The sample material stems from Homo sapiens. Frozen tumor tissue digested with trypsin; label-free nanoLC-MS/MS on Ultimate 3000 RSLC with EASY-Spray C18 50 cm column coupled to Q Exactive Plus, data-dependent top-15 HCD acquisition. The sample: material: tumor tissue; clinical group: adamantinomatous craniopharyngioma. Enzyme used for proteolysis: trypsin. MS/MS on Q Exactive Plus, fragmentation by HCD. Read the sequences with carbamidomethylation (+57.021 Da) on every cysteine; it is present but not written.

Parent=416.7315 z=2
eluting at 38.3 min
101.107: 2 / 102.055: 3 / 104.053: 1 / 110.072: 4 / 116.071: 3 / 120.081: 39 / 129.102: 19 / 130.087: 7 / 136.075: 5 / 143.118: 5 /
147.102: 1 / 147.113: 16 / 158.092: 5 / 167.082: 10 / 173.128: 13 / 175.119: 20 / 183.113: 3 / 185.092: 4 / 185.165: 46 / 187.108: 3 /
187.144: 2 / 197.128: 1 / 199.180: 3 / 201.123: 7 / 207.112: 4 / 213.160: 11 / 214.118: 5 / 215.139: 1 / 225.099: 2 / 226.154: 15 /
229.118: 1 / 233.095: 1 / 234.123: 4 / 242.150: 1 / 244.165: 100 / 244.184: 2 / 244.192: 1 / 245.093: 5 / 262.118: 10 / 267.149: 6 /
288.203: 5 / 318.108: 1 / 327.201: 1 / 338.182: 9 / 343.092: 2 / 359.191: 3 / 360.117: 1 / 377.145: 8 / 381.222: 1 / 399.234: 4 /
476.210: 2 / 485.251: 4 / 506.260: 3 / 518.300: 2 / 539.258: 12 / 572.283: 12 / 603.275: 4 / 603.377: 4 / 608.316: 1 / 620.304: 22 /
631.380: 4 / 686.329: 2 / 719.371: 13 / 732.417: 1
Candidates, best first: {"IVNFDPK": 0.95}
Chemical formula: C39H61N9O11
Calculated mass: 831.4491 Da
Backbone bonds with an ion: 6 of 6
Measured neutral mass: 831.448 Da
Fragment assignments: 101.11 [immonium K], 120.08 [immonium F], 129.10 [y1-H2O+], 130.09 [y1-NH3+], 147.11 [y1+], 185.17 [a2+], 213.16 [b2+], 214.12 [int. VN], 226.15 [y2-H2O+], 234.12 [int. NF-CO], 244.17 [y2+], 262.12 [int. NF], 327.20 [b3+], 359.19 [y3+], 377.15 [int. NFD], 476.21 [int. VNFD], 506.26 [y4+], 603.28 [y5-NH3+], 620.30 [y5+], 719.37 [y6+]